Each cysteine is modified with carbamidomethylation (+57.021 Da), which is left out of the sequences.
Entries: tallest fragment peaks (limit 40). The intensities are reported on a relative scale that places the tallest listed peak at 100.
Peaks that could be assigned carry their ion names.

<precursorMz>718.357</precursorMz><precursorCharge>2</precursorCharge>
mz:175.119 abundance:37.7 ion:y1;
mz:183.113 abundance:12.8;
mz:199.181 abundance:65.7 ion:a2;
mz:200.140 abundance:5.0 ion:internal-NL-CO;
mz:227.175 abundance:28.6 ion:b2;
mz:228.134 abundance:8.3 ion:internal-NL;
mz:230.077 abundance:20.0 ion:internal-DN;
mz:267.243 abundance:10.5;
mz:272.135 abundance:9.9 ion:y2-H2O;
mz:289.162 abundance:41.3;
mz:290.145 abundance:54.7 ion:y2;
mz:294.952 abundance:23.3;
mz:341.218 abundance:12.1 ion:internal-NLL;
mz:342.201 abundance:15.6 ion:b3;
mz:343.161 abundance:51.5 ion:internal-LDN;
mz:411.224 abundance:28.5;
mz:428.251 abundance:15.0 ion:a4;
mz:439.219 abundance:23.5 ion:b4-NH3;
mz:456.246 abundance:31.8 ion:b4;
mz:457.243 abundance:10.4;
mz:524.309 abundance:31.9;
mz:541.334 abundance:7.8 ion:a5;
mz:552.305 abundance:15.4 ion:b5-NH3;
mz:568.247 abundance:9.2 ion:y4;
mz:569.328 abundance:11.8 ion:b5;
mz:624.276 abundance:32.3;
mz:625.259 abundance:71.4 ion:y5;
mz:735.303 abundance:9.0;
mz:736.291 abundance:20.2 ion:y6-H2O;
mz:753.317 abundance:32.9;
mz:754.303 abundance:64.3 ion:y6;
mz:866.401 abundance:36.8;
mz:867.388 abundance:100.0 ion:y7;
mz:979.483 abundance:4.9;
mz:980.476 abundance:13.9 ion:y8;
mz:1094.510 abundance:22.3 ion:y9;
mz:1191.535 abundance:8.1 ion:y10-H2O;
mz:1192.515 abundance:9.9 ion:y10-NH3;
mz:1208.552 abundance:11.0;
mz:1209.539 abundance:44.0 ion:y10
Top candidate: ILDNLLEGYDN[Deamidated]R - 99%
Modifications: deamidation on N11
Chemical formula: C62H98N16O23
Theoretical neutral mass: 1434.6991 Da
Share of listed intensity explained: 73%
Backbone bonds with an ion: 9 of 11
From protein: Gamma-aminobutyric acid receptor subunit alpha-6 (GABRA6, Q16445)
Organism: Homo sapiens

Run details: The sample was prepared from Homo sapiens. Protein digestion was performed with trypsin. For these spectra the fragmentation method was HCD.